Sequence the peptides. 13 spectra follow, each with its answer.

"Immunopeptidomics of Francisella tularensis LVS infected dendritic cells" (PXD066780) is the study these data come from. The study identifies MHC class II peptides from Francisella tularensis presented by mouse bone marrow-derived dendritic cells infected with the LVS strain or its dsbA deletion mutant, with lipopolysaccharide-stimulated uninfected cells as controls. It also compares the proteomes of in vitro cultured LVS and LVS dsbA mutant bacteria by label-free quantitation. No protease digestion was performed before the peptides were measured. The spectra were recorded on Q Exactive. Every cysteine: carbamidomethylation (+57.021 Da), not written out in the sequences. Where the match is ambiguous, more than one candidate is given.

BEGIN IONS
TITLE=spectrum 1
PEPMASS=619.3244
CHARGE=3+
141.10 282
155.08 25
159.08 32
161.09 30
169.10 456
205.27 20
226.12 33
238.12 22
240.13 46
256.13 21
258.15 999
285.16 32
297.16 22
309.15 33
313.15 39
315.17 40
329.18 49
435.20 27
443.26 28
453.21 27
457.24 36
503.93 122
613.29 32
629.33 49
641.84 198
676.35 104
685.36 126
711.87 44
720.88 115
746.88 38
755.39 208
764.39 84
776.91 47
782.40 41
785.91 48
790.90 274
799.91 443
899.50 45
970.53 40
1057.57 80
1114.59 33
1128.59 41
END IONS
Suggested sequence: KADKADKAAASGPASASAPAA, probability 0.99
Precursor error: +4.2 ppm; Bonds covered: 13 of 20; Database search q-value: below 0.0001; Measured neutral mass: 1854.951 Da
Peak identities:
* 161.09 = y2
* 258.15 = y3
* 329.18 = y4
* 315.17 = b3
* 443.26 = b4
* 629.33 = b6
* 899.50 = b9
* 970.53 = b10
* 1057.57 = b11
* 1114.59 = b12
* 641.84 = b14++
* 685.36 = b15++
* 720.88 = b16++
* 764.39 = b17++
* 799.91 = b18++
* 240.13 = y3-H2O
* 297.16 = b3-H2O
* 676.35 = b15-H2O++
* 711.87 = b16-H2O++
* 755.39 = b17-H2O++
* 790.90 = b18-H2O++
* 141.10 = internal PA-CO
* 155.08 = internal GP
* 159.08 = internal AS
* 169.10 = internal PA
* 226.12 = internal GPA
* 238.12 = internal PAS-H2O
* 256.13 = internal PAS
* 313.15 = internal ASGP

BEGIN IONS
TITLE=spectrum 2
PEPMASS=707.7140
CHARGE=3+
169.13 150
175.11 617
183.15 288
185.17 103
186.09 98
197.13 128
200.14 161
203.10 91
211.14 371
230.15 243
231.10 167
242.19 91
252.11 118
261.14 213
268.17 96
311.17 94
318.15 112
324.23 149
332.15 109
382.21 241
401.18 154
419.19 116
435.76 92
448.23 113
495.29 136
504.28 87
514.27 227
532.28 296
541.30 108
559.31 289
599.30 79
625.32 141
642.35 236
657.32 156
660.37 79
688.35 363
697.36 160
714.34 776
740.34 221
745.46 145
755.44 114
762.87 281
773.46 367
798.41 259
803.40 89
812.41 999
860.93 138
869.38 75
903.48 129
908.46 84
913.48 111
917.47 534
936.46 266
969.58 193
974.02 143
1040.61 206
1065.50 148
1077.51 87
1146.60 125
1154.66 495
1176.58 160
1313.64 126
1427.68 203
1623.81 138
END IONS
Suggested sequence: TETKVEPYEVHNPVPLIVG, probability 0.99
Precursor error: +2.3 ppm; Bonds covered: 13 of 18; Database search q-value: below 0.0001; Measured neutral mass: 2120.120 Da
Peak identities:
* 175.11 = y2
* 231.10 = b2
* 332.15 = b3
* 559.31 = b5
* 688.35 = b6
* 1077.51 = b9
* 1176.58 = b10
* 1313.64 = b11
* 657.32 = b11++
* 1427.68 = b12
* 714.34 = b12++
* 762.87 = b13++
* 1623.81 = b14
* 812.41 = b14++
* 860.93 = b15++
* 917.47 = b16++
* 974.02 = b17++
* 541.30 = b5-H2O
* 803.40 = b14-H2O++
* 908.46 = b16-H2O++
* 203.10 = a2
* 169.13 = internal PV-CO
* 183.15 = internal PL-CO
* 197.13 = internal PV
* 211.14 = internal PL
* 230.15 = internal TK
* 252.11 = internal HN
* 311.17 = internal NPV
* 324.23 = internal PLI
* 448.23 = internal VHNP
* 740.34 = internal PYEVHN

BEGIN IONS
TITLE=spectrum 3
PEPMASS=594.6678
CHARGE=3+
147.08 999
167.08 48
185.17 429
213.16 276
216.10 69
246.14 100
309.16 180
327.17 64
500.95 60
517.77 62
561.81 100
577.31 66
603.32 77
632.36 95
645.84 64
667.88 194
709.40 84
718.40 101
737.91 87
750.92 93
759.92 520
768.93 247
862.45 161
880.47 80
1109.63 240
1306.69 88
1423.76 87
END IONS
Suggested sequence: IVSQKTPRAQPGATTVQ, probability 0.90
Precursor error: +1.1 ppm; Bonds covered: 6 of 16; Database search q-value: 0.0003; Measured neutral mass: 1780.982 Da
Peak identities:
* 147.08 = y1
* 246.14 = y2
* 213.16 = b2
* 632.36 = b12++
* 667.88 = b13++
* 718.40 = b14++
* 768.93 = b15++
* 709.40 = b14-H2O++
* 759.92 = b15-H2O++
* 185.17 = a2
* 216.10 = internal SQ
* 327.17 = internal PGAT

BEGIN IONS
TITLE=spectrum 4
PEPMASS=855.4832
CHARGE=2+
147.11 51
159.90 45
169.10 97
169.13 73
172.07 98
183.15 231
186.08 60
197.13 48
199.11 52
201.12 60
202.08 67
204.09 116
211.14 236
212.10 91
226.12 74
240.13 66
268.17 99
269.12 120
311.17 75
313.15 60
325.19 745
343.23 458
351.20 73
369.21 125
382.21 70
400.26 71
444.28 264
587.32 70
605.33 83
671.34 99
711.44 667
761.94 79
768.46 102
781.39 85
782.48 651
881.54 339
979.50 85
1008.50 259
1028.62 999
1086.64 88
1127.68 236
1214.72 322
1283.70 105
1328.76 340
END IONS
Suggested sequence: GNPLNSVFVAPAVTPVK, probability 0.99
Precursor error: +0.4 ppm; Bonds covered: 12 of 16; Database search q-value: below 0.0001; Measured neutral mass: 1708.952 Da
Peak identities:
* 147.11 = y1
* 343.23 = y3
* 444.28 = y4
* 711.44 = y7
* 782.48 = y8
* 881.54 = y9
* 1028.62 = y10
* 1127.68 = y11
* 1214.72 = y12
* 1328.76 = y13
* 172.07 = b2
* 269.12 = b3
* 382.21 = b4
* 169.10 = internal AP
* 169.13 = internal PV-CO
* 183.15 = internal PL-CO
* 197.13 = internal PV
* 199.11 = internal TP
* 201.12 = internal VT
* 202.08 = internal NS
* 211.14 = internal PL
* 212.10 = internal NP
* 240.13 = internal APA
* 268.17 = internal VAP
* 325.19 = internal NPL
* 369.21 = internal PAVT

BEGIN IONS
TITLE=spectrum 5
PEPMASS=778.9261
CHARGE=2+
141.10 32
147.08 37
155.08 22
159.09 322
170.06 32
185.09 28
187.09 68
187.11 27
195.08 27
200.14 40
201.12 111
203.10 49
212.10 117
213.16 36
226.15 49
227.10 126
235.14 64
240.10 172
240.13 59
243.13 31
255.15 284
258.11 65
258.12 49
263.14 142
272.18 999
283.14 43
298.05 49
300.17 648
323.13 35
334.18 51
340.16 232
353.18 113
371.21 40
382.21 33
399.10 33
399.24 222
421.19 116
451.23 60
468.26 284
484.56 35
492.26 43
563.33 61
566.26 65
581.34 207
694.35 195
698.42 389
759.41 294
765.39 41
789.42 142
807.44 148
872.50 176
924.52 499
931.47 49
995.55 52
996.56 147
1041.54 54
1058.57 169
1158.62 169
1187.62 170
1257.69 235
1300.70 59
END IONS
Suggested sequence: WIVYAPEPNQKIV, probability 0.90
Precursor error: -1.4 ppm; Bonds covered: 5 of 12; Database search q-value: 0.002; Measured neutral mass: 1555.838 Da
Peak identities:
* 698.42 = y6
* 924.52 = y8
* 995.55 = y9
* 1158.62 = y10
* 1257.69 = y11
* 300.17 = b2
* 399.24 = b3
* 213.16 = y2-H2O
* 272.18 = a2
* 212.10 = internal PN
* 227.10 = internal PE
* 235.14 = internal VY-CO
* 263.14 = internal VY
* 334.18 = internal VYA
* 340.16 = internal PNQ
* 371.21 = internal NQK
* 468.26 = internal PNQK
* 566.26 = internal PEPNQ
* 581.34 = internal PNQKI
* 694.35 = internal PEPNQK
* 159.09 = Imm-W

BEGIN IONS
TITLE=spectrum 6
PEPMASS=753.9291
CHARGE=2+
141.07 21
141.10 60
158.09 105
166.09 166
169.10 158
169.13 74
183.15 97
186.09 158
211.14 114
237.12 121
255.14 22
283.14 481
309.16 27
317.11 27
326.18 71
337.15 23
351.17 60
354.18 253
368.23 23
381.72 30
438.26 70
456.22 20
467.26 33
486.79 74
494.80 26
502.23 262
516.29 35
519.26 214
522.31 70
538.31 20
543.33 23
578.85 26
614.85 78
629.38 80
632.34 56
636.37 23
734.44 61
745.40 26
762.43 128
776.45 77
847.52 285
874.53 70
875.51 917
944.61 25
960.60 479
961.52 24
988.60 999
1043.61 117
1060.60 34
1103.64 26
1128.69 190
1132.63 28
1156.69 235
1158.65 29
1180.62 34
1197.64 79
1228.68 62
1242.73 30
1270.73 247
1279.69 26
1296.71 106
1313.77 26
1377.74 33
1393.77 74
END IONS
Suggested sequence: IPVYRFVLPANAF, probability 0.99
Precursor error: +2.8 ppm; Bonds covered: 11 of 12; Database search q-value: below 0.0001; Measured neutral mass: 1505.844 Da
Peak identities:
* 166.09 = y1
* 237.12 = y2
* 351.17 = y3
* 519.26 = y5
* 632.34 = y6
* 1197.64 = y10
* 1296.71 = y11
* 1393.77 = y12
* 211.14 = b2
* 629.38 = b5
* 776.45 = b6
* 875.51 = b7
* 438.26 = b7++
* 988.60 = b8
* 494.80 = b8++
* 543.33 = b9++
* 1156.69 = b10
* 578.85 = b10++
* 1270.73 = b11
* 502.23 = y5-NH3
* 1180.62 = y10-NH3
* 1279.69 = y11-NH3
* 183.15 = a2
* 847.52 = a7
* 960.60 = a8
* 1128.69 = a10
* 1242.73 = a11
* 141.10 = internal PA-CO
* 158.09 = internal AN-CO
* 169.10 = internal PA
* 186.09 = internal AN
* 283.14 = internal PAN
* 354.18 = internal PANA
* 516.29 = internal PVYR
* 762.43 = internal PVYRFV

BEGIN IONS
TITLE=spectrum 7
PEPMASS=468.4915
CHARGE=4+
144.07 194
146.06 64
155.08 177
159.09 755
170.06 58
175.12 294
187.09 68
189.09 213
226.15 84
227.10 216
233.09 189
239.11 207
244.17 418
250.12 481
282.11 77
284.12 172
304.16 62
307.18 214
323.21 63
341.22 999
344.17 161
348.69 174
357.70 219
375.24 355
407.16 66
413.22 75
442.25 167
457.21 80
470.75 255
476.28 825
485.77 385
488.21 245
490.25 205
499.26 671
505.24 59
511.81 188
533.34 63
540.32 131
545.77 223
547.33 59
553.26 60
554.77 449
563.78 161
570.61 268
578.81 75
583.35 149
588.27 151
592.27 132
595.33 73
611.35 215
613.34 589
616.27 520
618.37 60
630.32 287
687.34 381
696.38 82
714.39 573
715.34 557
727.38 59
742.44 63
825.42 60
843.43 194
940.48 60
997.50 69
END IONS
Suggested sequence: DTDRQVWSGSKAAGAPPK, probability 0.99
Precursor error: +1.9 ppm; Bonds covered: 9 of 17; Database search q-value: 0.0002; Measured neutral mass: 1869.937 Da
Peak identities:
* 244.17 = y2
* 341.22 = y3
* 540.32 = y6
* 611.35 = y7
* 442.25 = y10++
* 485.77 = y11++
* 578.81 = y12++
* 488.21 = b4
* 616.27 = b5
* 715.34 = b6
* 226.15 = y2-H2O
* 323.21 = y3-H2O
* 189.09 = a2
* 588.27 = a5
* 687.34 = a6
* 159.09 = Imm-W

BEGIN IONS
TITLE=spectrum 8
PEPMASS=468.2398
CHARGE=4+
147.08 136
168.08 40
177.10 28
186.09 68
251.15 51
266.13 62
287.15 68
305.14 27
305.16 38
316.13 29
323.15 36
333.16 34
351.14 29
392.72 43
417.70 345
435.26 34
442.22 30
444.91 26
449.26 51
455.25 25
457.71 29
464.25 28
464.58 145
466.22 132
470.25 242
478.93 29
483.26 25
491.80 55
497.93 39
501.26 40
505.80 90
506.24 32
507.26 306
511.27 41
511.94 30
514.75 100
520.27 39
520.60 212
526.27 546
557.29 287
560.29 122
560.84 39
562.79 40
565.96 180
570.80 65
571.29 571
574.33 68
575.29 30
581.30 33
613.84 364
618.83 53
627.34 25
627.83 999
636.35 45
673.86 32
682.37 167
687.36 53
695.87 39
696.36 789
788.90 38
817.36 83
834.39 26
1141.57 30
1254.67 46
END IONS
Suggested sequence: EDRRYNPPIIHQGFQ, probability 0.99
Precursor error: +1.0 ppm; Bonds covered: 9 of 14; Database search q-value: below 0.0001; Measured neutral mass: 1868.930 Da
Peak identities:
* 147.08 = y1
* 470.25 = y8++
* 834.39 = b6
* 417.70 = b6++
* 466.22 = b7++
* 514.75 = b8++
* 1141.57 = b9
* 571.29 = b9++
* 1254.67 = b10
* 627.83 = b10++
* 696.36 = b11++
* 464.58 = b11+++
* 507.26 = b12+++
* 788.90 = b13++
* 526.27 = b13+++
* 575.29 = b14+++
* 333.16 = y3-H2O
* 817.36 = b6-NH3
* 457.71 = b7-NH3++
* 506.24 = b8-NH3++
* 618.83 = b10-H2O++
* 687.36 = b11-H2O++
* 186.09 = internal QG
* 251.15 = internal IH
* 266.13 = internal HQ
* 323.15 = internal HQG

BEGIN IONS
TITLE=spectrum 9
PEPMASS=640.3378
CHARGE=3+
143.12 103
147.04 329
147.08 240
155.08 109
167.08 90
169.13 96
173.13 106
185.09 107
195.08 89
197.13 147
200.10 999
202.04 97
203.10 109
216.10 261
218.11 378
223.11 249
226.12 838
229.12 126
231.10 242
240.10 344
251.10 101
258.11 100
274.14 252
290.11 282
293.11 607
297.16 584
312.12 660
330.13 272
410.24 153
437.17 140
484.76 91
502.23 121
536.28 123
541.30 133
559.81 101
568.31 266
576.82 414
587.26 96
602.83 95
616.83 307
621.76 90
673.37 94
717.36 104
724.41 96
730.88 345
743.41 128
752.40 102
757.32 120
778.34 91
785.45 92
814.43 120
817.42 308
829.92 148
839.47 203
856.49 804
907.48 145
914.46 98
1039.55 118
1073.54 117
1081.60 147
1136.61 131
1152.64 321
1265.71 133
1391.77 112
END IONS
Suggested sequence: IKINTTNAPQAIGSYEQA, probability 0.90
Precursor error: +6.2 ppm; Bonds covered: 6 of 17; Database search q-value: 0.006; Measured neutral mass: 1917.992 Da
Peak identities:
* 218.11 = y2
* 785.45 = b7
* 856.49 = b8
* 1081.60 = b10
* 541.30 = b10++
* 1152.64 = b11
* 576.82 = b11++
* 1265.71 = b12
* 200.10 = y2-H2O
* 330.13 = y3-NH3
* 169.13 = b3-H2O++
* 839.47 = b8-NH3
* 568.31 = b11-NH3++
* 1391.77 = b14-H2O
* 297.16 = internal APQ
* 410.24 = internal PQAI
* 437.17 = internal GSYE

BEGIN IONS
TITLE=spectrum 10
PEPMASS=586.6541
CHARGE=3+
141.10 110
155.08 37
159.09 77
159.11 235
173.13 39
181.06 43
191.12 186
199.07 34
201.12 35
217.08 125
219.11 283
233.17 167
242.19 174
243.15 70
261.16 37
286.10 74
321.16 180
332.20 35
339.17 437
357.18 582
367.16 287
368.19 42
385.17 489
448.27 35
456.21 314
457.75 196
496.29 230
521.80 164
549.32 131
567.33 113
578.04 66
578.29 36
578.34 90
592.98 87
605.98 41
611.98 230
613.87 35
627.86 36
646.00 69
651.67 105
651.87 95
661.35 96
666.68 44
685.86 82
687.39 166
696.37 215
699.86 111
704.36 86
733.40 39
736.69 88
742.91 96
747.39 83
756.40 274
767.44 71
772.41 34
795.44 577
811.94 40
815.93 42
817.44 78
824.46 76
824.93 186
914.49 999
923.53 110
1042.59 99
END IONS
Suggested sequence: (-17.03)-QSSVAFIKPGVNKAEVT, probability 0.99
Precursor error: +2.6 ppm; Bonds covered: 9 of 16; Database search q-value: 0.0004; Measured neutral mass: 1756.940 Da
Peak identities:
* 661.35 = y6
* 817.44 = y8
* 914.49 = y9
* 457.75 = y9++
* 1042.59 = y10
* 521.80 = y10++
* 578.34 = y11++
* 651.87 = y12++
* 687.39 = y13++
* 199.07 = b2
* 286.10 = b3
* 385.17 = b4
* 456.21 = b5
* 201.12 = y2-H2O
* 181.06 = b2-H2O
* 367.16 = b4-H2O
* 357.18 = a4
* 332.20 = internal AFI
* 368.19 = internal PGVN
* 496.29 = internal PGVNK
* 567.33 = internal PGVNKA

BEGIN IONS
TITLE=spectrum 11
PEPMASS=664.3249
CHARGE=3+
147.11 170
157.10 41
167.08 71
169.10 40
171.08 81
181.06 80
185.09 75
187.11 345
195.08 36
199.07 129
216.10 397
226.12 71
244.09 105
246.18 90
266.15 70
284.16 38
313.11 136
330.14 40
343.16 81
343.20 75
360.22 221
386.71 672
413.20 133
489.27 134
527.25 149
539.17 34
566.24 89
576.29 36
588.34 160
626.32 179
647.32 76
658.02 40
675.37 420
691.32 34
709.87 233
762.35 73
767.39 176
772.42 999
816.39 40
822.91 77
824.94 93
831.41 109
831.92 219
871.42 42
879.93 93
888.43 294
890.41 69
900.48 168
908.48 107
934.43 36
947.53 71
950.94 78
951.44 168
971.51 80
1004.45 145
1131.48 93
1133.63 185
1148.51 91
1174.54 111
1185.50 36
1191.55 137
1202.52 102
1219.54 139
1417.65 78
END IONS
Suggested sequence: TNNQDFRGSAGAPSVENVK, probability 0.99
Precursor error: +1.2 ppm; Bonds covered: 14 of 18; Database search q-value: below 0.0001; Measured neutral mass: 1989.953 Da
Peak identities:
* 147.11 = y1
* 246.18 = y2
* 360.22 = y3
* 489.27 = y4
* 588.34 = y5
* 675.37 = y6
* 772.42 = y7
* 386.71 = y7++
* 900.48 = y9
* 971.51 = y10
* 709.87 = y14++
* 767.39 = y15++
* 831.41 = y16++
* 888.43 = y17++
* 216.10 = b2
* 330.14 = b3
* 1148.51 = b11
* 1219.54 = b12
* 343.20 = y3-NH3
* 822.91 = y16-NH3++
* 879.93 = y17-NH3++
* 199.07 = b2-NH3
* 313.11 = b3-NH3
* 1131.48 = b11-NH3
* 566.24 = b11-NH3++
* 1202.52 = b12-NH3
* 1191.55 = a12
* 157.10 = internal PS-CO
* 167.08 = internal PS-H2O
* 169.10 = internal AP
* 185.09 = internal PS
* 187.11 = internal SV
* 226.12 = internal GAP
* 244.09 = internal QD
* 266.15 = internal PSV-H2O
* 284.16 = internal PSV
* 343.16 = internal VEN
* 413.20 = internal PSVE
* 527.25 = internal PSVEN
* 626.32 = internal PSVENV

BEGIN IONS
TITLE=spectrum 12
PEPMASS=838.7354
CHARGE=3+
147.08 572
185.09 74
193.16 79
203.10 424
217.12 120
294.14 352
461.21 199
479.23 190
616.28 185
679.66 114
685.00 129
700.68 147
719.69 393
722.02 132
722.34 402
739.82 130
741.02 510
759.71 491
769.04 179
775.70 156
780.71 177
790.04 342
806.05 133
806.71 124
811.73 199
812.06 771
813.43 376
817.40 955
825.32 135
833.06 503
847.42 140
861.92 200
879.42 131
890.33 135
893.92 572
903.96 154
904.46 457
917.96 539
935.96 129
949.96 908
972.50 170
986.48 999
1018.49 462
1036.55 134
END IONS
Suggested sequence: (-17.03)-QEM(+15.99)EKEDRRYNPPIIHQGFQ, probability 0.90
Precursor error: +3.4 ppm; Bonds covered: 6 of 19; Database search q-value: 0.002; Measured neutral mass: 2513.184 Da
Peak identities:
* 147.08 = y1
* 294.14 = y2
* 479.23 = y4
* 616.28 = y5
* 1036.55 = y9
* 813.43 = y13++
* 739.82 = b11++
* 949.96 = b15++
* 1018.49 = b16++
* 461.21 = y4-H2O
* 825.32 = b7-CH4SO
* 817.40 = p-CH4SO+++
* 833.06 = p-NH3+++

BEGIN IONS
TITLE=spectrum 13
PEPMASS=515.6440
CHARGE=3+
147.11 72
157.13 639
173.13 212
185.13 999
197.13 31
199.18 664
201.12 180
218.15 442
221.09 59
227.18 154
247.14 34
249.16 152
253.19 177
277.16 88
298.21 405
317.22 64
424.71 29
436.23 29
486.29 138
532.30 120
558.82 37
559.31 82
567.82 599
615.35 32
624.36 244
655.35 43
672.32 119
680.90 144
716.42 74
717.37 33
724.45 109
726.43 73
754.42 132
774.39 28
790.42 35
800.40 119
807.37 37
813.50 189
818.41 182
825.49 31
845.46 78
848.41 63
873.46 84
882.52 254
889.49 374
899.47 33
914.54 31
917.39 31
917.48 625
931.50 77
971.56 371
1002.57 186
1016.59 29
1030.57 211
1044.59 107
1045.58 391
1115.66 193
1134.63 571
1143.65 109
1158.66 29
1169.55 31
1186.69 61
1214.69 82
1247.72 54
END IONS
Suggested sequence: LALIYGTPRAATVKA, probability 0.99
Precursor error: +1.0 ppm; Bonds covered: 9 of 14; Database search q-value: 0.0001; Measured neutral mass: 1543.910 Da
Peak identities:
* 218.15 = y2
* 317.22 = y3
* 813.50 = y8
* 914.54 = y9
* 971.56 = y10
* 486.29 = y10++
* 1134.63 = y11
* 567.82 = y11++
* 1247.72 = y12
* 624.36 = y12++
* 680.90 = y13++
* 716.42 = y14++
* 185.13 = b2
* 298.21 = b3
* 201.12 = y2-NH3
* 558.82 = y11-H2O++
* 559.31 = y11-NH3++
* 615.35 = y12-H2O++
* 157.13 = a2
* 199.18 = internal LI-CO
* 221.09 = internal YG
* 227.18 = internal LI
* 249.16 = internal IY-CO
* 277.16 = internal IY